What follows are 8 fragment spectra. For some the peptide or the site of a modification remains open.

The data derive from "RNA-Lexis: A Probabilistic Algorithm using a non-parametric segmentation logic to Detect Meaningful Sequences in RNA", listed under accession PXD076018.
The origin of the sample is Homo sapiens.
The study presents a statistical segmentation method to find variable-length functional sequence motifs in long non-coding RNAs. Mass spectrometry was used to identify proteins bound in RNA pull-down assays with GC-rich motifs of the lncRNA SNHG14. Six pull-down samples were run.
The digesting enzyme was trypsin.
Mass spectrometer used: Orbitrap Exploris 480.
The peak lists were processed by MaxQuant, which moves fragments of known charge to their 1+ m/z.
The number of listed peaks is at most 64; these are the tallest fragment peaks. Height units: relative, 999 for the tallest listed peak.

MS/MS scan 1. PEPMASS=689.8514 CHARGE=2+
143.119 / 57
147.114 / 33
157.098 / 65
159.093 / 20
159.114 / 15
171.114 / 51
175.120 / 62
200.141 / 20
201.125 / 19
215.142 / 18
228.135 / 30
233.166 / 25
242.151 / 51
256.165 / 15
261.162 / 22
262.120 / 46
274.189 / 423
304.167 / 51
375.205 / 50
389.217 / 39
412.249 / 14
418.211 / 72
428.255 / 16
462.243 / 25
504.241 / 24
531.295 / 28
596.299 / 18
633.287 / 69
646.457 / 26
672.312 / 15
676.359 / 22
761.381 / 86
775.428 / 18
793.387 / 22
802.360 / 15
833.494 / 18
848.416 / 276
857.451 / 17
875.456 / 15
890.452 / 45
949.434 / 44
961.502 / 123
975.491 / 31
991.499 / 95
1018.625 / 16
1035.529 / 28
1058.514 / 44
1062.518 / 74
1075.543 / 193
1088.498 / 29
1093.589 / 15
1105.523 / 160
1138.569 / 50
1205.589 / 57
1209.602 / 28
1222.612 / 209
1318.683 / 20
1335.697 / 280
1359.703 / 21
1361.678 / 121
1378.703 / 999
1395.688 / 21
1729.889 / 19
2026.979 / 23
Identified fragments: 175.12 y1, 274.19 y2, 389.22 y3, 504.24 y4, 633.29 y5, 761.38 y6, 848.42 y7, 961.50 y8, 1075.54 y9, 1222.61 y10, 157.10 b1, 304.17 b2, 418.21 b3, 531.30 b4, 1105.52 b9, 1058.51 y9-NH3, 1205.59 y10-NH3, 857.45 b7-H2O, 1088.50 b9-NH3, 1378.70 precursor, 200.14 NL-CO internal, 201.13 LS internal, 228.14 NL internal, 262.12 FN internal, 375.21 FNL internal
Sequence: (carb)-LFNLSKEDDVR (good, 85%); alternatively something unlisted (speculative, 15%)
Protein match: Small ribosomal subunit protein eS6 (RPS6, P62753); Stretches of unproven order: none

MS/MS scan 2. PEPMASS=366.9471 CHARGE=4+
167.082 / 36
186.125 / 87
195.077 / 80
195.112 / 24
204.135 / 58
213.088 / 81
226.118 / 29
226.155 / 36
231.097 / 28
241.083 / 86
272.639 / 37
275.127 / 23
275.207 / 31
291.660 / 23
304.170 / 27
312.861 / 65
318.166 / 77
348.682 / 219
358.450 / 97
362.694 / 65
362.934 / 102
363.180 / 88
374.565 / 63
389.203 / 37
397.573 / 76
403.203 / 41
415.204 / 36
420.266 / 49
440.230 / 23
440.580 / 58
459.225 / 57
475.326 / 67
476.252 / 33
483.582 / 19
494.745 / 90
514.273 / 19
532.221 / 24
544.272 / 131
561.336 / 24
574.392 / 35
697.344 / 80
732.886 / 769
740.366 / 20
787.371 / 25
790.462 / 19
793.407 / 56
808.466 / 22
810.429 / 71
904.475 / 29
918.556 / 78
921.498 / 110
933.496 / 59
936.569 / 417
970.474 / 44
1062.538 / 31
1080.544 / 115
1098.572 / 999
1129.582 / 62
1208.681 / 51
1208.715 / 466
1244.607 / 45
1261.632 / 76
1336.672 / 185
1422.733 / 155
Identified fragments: 204.14 y2, 544.27 y5, 272.64 y5^2, 291.66 b4^2, 348.68 b5^2, 793.41 b6, 921.50 b7, 1261.63 b10, 440.23 b11^3, 186.13 y2-H2O, 904.48 b7-NH3, 1129.58 b9-NH3, 1244.61 b10-NH3, 362.69 precursor-NH3^4, 732.89 precursor^2
Sequence: (carb)-RRPENPKPQDGK (speculative, 30%); alternatively something unlisted (fair, 70%)

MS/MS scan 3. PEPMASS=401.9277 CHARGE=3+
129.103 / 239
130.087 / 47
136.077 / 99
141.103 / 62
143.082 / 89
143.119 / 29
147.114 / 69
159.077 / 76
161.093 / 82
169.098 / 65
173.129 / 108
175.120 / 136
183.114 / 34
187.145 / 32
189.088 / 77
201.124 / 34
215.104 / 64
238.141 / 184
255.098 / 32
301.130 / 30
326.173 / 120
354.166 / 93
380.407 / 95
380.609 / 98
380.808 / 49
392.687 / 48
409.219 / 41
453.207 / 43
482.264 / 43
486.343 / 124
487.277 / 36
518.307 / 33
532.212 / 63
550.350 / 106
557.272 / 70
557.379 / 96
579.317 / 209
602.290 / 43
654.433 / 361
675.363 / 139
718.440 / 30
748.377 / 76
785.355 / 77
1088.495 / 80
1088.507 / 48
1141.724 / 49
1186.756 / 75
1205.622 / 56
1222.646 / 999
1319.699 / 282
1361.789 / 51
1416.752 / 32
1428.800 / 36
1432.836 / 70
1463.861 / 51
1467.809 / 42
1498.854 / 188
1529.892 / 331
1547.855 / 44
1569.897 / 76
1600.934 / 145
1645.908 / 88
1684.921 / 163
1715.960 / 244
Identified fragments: 175.12 y1, 486.34 y4, 557.38 y5, 654.43 y6, 550.35 b4, 718.44 b6
Sequence: KK(cam)VHPAVVIR (tentative, 40%); alternatively KKVH(cam)PAVVIR (speculative, 25%); alternatively K(cam)KVHPAVVIR (speculative, 5%); alternatively something unlisted (speculative, 30%)
These differ only in where the modification sits.

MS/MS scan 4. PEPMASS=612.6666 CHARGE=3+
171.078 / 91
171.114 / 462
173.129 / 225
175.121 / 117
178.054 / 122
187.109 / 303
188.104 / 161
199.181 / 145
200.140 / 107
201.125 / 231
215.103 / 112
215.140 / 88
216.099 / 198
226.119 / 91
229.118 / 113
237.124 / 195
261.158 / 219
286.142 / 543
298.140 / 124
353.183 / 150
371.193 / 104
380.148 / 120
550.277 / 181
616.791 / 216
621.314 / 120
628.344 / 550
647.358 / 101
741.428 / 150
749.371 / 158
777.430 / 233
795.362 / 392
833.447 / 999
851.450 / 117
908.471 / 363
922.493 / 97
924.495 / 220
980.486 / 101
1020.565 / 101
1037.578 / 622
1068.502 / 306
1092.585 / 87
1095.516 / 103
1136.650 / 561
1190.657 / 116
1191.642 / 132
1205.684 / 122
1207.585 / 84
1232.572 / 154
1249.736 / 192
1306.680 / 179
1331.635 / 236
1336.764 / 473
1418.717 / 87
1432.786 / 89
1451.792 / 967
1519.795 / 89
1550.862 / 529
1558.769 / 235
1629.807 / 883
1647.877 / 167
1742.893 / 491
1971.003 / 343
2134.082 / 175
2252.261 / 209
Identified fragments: 261.16 y2, 924.50 y7, 1037.58 y8, 1136.65 y9, 1249.74 y10, 1336.76 y11, 1451.79 y12, 1550.86 y13, 833.45 y14^2, 171.11 b2, 286.14 b3, 1647.88 y14-H2O
Sequence: GLDVDSLVIEH(cam)IQVNK (tentative, 60%); alternatively GLDVDSLVIE(cam)HIQVNK (speculative, 10%); alternatively something unlisted (speculative, 30%)
These differ only in where the modification sits.

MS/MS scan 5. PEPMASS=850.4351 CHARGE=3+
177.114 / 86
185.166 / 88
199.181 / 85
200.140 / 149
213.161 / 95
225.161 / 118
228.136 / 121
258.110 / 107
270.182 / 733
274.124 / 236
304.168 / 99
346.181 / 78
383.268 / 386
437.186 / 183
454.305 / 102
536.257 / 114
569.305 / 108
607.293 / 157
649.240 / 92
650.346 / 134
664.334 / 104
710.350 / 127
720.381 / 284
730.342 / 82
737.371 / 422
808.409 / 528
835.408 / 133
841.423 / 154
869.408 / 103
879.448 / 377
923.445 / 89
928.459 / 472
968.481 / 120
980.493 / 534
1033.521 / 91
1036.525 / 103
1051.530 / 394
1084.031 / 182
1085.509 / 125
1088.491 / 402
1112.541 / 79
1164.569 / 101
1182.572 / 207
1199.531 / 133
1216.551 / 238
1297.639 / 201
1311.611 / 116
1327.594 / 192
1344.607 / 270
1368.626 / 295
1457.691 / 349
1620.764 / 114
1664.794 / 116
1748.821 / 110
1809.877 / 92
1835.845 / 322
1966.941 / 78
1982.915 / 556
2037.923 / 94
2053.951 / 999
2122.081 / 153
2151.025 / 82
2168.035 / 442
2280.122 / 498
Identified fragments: 569.31 y4, 928.46 y7, 1088.49 y8, 1216.55 y9, 1344.61 y10, 1457.69 y11, 1620.76 y12, 1748.82 y13, 1835.85 y14, 1982.92 y15, 2053.95 y16, 1084.03 y17^2, 2280.12 y18, 270.18 b3, 383.27 b4, 1199.53 y9-NH3, 1327.59 y10-NH3, 185.17 LV-CO internal, 213.16 LV internal
Sequence: GLVLIAFSQYLQQC(cam)PFDEH(cam)VK (tentative, 45%); alternatively GLVLIAFSQYLQQC(cam)PFDE(cam)HVK (speculative, 15%); alternatively GLVLIAFSQYLQQC(cam)PFDEHVK(cam) (speculative, 10%); alternatively something unlisted (speculative, 30%)
These differ only in where the modification sits.

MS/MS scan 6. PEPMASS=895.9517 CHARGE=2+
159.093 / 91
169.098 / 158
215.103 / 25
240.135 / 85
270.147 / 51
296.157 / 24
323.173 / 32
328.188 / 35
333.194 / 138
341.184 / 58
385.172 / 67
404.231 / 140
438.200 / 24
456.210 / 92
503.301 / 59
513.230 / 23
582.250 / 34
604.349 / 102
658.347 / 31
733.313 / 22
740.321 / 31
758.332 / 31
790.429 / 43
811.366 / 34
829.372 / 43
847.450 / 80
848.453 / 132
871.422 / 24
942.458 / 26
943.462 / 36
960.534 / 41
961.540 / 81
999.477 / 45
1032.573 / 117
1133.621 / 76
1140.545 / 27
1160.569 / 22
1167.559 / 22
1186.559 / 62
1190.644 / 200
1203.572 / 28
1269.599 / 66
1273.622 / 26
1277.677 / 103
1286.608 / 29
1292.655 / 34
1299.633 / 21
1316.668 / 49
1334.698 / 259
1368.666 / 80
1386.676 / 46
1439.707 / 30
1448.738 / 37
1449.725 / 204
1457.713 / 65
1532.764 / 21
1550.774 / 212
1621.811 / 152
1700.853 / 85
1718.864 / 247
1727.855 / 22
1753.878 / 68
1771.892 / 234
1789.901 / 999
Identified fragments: 1203.57 y10, 1316.67 y11, 215.10 b2, 328.19 b3, 1186.56 y10-NH3, 1299.63 y11-NH3
Sequence: DVLFLKDC(cam)VGPEVEK(carb) (speculative, 30%); alternatively DVLFLK(carb)DC(cam)VGPEVEK (speculative, 10%); alternatively something unlisted (tentative, 60%)
These differ only in where the modification sits.

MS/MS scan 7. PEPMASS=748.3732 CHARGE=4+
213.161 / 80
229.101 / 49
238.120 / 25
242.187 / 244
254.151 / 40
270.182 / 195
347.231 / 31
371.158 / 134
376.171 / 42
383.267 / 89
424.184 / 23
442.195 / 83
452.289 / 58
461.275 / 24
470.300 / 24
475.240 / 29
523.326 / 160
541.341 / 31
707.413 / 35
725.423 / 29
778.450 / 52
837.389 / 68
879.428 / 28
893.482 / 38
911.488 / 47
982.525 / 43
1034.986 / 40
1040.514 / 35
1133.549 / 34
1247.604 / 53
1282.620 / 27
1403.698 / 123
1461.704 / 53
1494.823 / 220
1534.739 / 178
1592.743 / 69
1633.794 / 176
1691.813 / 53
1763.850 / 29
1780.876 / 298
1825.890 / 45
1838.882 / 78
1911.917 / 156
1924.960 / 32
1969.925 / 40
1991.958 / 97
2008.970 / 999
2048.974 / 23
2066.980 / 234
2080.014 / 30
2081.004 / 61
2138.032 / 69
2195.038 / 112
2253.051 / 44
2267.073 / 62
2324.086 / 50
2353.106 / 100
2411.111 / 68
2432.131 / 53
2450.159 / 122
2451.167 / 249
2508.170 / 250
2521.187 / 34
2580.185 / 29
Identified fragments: 347.23 y3, 461.28 y4, 1247.60 y10, 1403.70 y12, 1534.74 y13, 1633.79 y14, 1780.88 y15, 1911.92 y16, 2008.97 y17, 2080.01 y18, 1040.51 y18^2, 2195.04 y19, 2353.11 y21, 2450.16 y22, 2521.19 y23, 270.18 b2, 383.27 b3, 470.30 b4, 541.34 b5, 725.42 b7, 911.49 b9, 982.53 b10, 1763.85 y15-NH3, 1991.96 y17-NH3, 2432.13 y22-H2O, 452.29 b4-H2O, 523.33 b5-H2O, 707.41 b7-H2O, 778.45 b8-H2O, 893.48 b9-H2O, 242.19 a2, 229.10 PM internal, 371.16 PSAD internal, 376.17 PMF internal, 442.20 PSADA internal, 475.24 PMFV internal, 2081.00 y18 M+1, 2451.17 y22 M+1
Sequence: (cam)-VIISAPSADAPMFVMGVNHEKYDNSLK (fair, 70%); alternatively something unlisted (speculative, 30%)

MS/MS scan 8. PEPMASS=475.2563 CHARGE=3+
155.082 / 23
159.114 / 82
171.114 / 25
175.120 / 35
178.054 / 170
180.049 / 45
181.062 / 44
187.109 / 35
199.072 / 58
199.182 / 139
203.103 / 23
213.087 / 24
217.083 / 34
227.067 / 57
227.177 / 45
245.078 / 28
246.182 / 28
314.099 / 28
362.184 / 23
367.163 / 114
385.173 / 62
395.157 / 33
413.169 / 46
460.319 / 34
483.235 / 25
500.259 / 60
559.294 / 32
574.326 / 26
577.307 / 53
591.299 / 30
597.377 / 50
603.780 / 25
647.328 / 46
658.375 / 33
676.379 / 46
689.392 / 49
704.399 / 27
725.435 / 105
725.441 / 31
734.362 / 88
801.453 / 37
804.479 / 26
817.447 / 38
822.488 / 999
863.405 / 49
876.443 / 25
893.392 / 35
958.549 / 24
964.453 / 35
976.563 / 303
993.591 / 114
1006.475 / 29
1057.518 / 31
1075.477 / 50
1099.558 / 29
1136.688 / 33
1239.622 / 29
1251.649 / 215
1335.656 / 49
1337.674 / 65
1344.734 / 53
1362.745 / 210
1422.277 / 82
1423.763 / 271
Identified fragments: 246.18 y2, 460.32 y4, 597.38 y5, 725.44 y7, 822.49 y8, 993.59 y9, 245.08 b2, 964.45 b9, 804.48 y8-H2O, 976.56 y9-NH3, 227.07 b2-H2O, 314.10 b3-H2O, 413.17 b4-H2O, 217.08 a2, 1423.76 precursor
Sequence: EDSVK(carb)PGAHLTVK (good, 90%)
Protein match: Heterogeneous nuclear ribonucleoprotein A3 (HNRNPA3, P51991); Stretches of unproven order: E1-D2, S3-V4, G7-A8, L10-T11, V12-K13